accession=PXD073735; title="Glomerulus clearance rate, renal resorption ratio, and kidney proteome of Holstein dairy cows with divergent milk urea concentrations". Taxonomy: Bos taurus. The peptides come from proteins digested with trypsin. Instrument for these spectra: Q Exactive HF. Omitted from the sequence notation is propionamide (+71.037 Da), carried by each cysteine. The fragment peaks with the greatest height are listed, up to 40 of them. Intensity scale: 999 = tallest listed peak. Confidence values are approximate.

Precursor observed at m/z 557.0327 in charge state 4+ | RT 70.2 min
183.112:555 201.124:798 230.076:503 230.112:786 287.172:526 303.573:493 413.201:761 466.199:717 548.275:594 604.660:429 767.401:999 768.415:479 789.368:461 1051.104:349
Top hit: TQFPSLDIEVDGGVGPDTIHK
Est. probability: 60%
Measured neutral mass: 2224.102 Da
Labelled peaks:
internal-DGG	230.076
b2	230.112
internal-PSLD	413.201
y11^2+	548.275
y7	767.401
b7	789.368